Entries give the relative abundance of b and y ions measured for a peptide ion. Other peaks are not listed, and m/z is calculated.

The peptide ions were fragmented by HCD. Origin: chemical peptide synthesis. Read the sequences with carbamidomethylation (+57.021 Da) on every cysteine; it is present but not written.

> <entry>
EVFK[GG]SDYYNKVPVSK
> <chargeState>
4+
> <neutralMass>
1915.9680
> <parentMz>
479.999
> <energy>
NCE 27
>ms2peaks
mz 147.113 intensity 120 <y1>
mz 215.637 intensity 150 <y4++>
mz 229.118 intensity 110 <b2>
mz 234.145 intensity 350 <y2>
mz 265.171 intensity 20 <y5++>
mz 329.218 intensity 20 <y6++>
mz 333.213 intensity 50 <y3>
mz 386.240 intensity 100 <y7++>
mz 430.266 intensity 1000 <y4>
mz 467.771 intensity 270 <y8++>
mz 514.603 intensity 210 <y12+++>
mz 529.334 intensity 170 <y5>
mz 549.303 intensity 450 <y9++>
mz 563.626 intensity 400 <y13+++>
mz 596.649 intensity 30 <y14+++>
mz 606.817 intensity 320 <y10++>
mz 650.333 intensity 760 <y11++>
mz 657.429 intensity 120 <y6>
mz 771.472 intensity 140 <y7>
mz 934.536 intensity 70 <y8>

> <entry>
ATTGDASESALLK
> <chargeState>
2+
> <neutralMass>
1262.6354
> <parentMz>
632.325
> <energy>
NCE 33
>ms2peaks
mz 147.113 intensity 330 <y1>
mz 173.092 intensity 500 <b2>
mz 260.197 intensity 310 <y2>
mz 331.161 intensity 20 <b4>
mz 373.281 intensity 220 <y3>
mz 444.318 intensity 120 <y4>
mz 446.188 intensity 130 <b5>
mz 495.759 intensity 20 <y10++>
mz 517.225 intensity 40 <b6>
mz 531.350 intensity 320 <y5>
mz 546.283 intensity 110 <y11++>
mz 596.806 intensity 90 <y12++>
mz 660.393 intensity 280 <y6>
mz 747.425 intensity 900 <y7>
mz 818.462 intensity 720 <y8>
mz 933.489 intensity 560 <y9>
mz 990.510 intensity 1000 <y10>
mz 1091.558 intensity 770 <y11>
mz 1192.606 intensity 20 <y12>

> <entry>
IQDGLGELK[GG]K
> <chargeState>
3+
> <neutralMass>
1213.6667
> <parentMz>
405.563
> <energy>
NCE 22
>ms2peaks
mz 147.113 intensity 190 <y1>
mz 242.150 intensity 480 <b2>
mz 251.671 intensity 130 <y3++>
mz 316.192 intensity 260 <y4++>
mz 344.703 intensity 200 <y5++>
mz 357.177 intensity 180 <b3>
mz 389.251 intensity 530 <y2>
mz 401.245 intensity 150 <y6++>
mz 414.198 intensity 570 <b4>
mz 429.756 intensity 90 <y7++>
mz 487.269 intensity 470 <y8++>
mz 502.335 intensity 820 <y3>
mz 527.282 intensity 180 <b5>
mz 584.304 intensity 230 <b6>
mz 631.377 intensity 470 <y4>
mz 688.399 intensity 1000 <y5>
mz 713.346 intensity 210 <b7>
mz 801.483 intensity 60 <y6>
mz 826.430 intensity 20 <b8>
mz 858.504 intensity 40 <y7>
mz 973.531 intensity 20 <y8>

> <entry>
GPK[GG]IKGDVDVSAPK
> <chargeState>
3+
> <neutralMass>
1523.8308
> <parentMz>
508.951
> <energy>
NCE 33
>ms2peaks
mz 147.113 intensity 130 <y1>
mz 155.081 intensity 90 <b2>
mz 244.166 intensity 1000 <y2>
mz 251.155 intensity 20 <y5++>
mz 315.203 intensity 130 <y3>
mz 319.703 intensity 30 <b5++>
mz 348.214 intensity 20 <b6++>
mz 358.203 intensity 20 <y7++>
mz 397.219 intensity 410 <b3>
mz 402.235 intensity 370 <y4>
mz 405.727 intensity 180 <b7++>
mz 455.261 intensity 50 <b8++>
mz 501.303 intensity 310 <y5>
mz 508.275 intensity 190 <y10++>
mz 510.303 intensity 250 <b4>
mz 512.775 intensity 250 <b9++>
mz 562.309 intensity 60 <b10++>
mz 564.817 intensity 140 <y11++>
mz 605.825 intensity 70 <b11++>
mz 616.330 intensity 500 <y6>
mz 638.398 intensity 40 <b5>
mz 641.344 intensity 30 <b12++>
mz 685.886 intensity 230 <y12++>
mz 695.420 intensity 20 <b6>
mz 715.398 intensity 140 <y7>
mz 734.412 intensity 60 <y13++>
mz 810.447 intensity 90 <b7>
mz 830.425 intensity 50 <y8>
mz 887.447 intensity 230 <y9>
mz 909.515 intensity 30 <b8>
mz 1015.542 intensity 50 <y10>
mz 1024.542 intensity 70 <b9>
mz 1128.626 intensity 30 <y11>
mz 1281.680 intensity 10 <b12>

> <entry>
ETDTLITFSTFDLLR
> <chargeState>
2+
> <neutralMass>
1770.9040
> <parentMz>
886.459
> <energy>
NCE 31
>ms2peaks
mz 175.119 intensity 130 <y1>
mz 231.098 intensity 40 <b2>
mz 288.203 intensity 40 <y2>
mz 346.124 intensity 70 <b3>
mz 401.287 intensity 210 <y3>
mz 447.172 intensity 160 <b4>
mz 516.314 intensity 60 <y4>
mz 560.256 intensity 140 <b5>
mz 663.382 intensity 60 <y5>
mz 673.340 intensity 30 <b6>
mz 764.430 intensity 100 <y6>
mz 774.388 intensity 10 <b7>
mz 851.462 intensity 330 <y7>
mz 998.531 intensity 350 <y8>
mz 1099.578 intensity 1000 <y9>
mz 1212.662 intensity 610 <y10>
mz 1325.746 intensity 110 <y11>
mz 1426.794 intensity 40 <y12>
mz 1541.821 intensity 30 <y13>

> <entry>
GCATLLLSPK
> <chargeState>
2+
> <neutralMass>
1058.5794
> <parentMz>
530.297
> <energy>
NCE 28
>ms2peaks
mz 147.113 intensity 30 <y1>
mz 218.059 intensity 460 <b2>
mz 244.166 intensity 200 <y2>
mz 289.096 intensity 130 <b3>
mz 331.198 intensity 340 <y3>
mz 390.144 intensity 50 <b4>
mz 444.282 intensity 120 <y4>
mz 501.786 intensity 50 <y9++>
mz 503.228 intensity 30 <b5>
mz 557.366 intensity 250 <y5>
mz 616.312 intensity 40 <b6>
mz 670.450 intensity 230 <y6>
mz 729.396 intensity 20 <b7>
mz 771.497 intensity 580 <y7>
mz 816.428 intensity 10 <b8>
mz 842.535 intensity 1000 <y8>

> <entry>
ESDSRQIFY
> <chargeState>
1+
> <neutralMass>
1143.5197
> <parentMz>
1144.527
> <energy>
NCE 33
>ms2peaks
mz 329.150 intensity 20 <y2>
mz 419.141 intensity 10 <b4>
mz 570.292 intensity 10 <y4>
mz 575.242 intensity 180 <b5>
mz 703.301 intensity 70 <b6>
mz 726.393 intensity 20 <y5>
mz 813.425 intensity 1000 <y6>
mz 816.385 intensity 50 <b7>
mz 928.452 intensity 30 <y7>
mz 963.453 intensity 110 <b8>
mz 1015.484 intensity 100 <y8>

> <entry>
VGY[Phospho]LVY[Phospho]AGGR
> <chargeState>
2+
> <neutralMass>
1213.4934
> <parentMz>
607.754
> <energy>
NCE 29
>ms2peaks
mz 157.097 intensity 130 <b2>
mz 175.119 intensity 230 <y1>
mz 232.140 intensity 80 <y2>
mz 360.199 intensity 290 <y4>
mz 400.127 intensity 810 <b3>
mz 408.194 intensity 130 <y7++>
mz 513.211 intensity 510 <b4>
mz 558.220 intensity 260 <y9++>
mz 603.229 intensity 1000 <y5>
mz 612.279 intensity 120 <b5>
mz 702.297 intensity 810 <y6>
mz 815.381 intensity 830 <y7>
mz 1058.411 intensity 160 <y8>
mz 1115.432 intensity 160 <y9>

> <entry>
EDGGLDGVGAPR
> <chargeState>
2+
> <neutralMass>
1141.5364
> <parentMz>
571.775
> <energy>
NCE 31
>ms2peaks
mz 175.119 intensity 50 <y1>
mz 245.077 intensity 70 <b2>
mz 272.172 intensity 310 <y2>
mz 302.098 intensity 20 <b3>
mz 343.209 intensity 100 <y3>
mz 359.120 intensity 60 <b4>
mz 400.230 intensity 880 <y4>
mz 472.204 intensity 20 <b5>
mz 499.299 intensity 140 <y5>
mz 556.320 intensity 860 <y6>
mz 587.231 intensity 10 <b6>
mz 671.347 intensity 1000 <y7>
mz 784.431 intensity 150 <y8>
mz 841.453 intensity 100 <y9>
mz 898.474 intensity 250 <y10>
mz 1013.501 intensity 40 <y11>

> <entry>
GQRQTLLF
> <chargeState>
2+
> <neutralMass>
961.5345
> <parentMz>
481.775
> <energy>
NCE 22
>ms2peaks
mz 166.086 intensity 660 <y1>
mz 186.087 intensity 30 <b2>
mz 279.170 intensity 480 <y2>
mz 286.151 intensity 10 <b5++>
mz 342.188 intensity 30 <b3>
mz 342.693 intensity 290 <b6++>
mz 392.254 intensity 10 <y3>
mz 399.235 intensity 480 <b7++>
mz 470.247 intensity 40 <b4>
mz 571.295 intensity 90 <b5>
mz 684.379 intensity 1000 <b6>
mz 777.462 intensity 40 <y6>
mz 797.463 intensity 910 <b7>

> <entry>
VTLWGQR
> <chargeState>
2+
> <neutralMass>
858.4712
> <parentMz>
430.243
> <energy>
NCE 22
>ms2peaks
mz 175.119 intensity 20 <y1>
mz 201.123 intensity 530 <b2>
mz 273.643 intensity 20 <y4++>
mz 303.178 intensity 20 <y2>
mz 314.207 intensity 40 <b3>
mz 330.185 intensity 420 <y5++>
mz 360.199 intensity 440 <y3>
mz 380.709 intensity 90 <y6++>
mz 500.287 intensity 40 <b4>
mz 546.278 intensity 870 <y4>
mz 659.362 intensity 1000 <y5>
mz 760.410 intensity 330 <y6>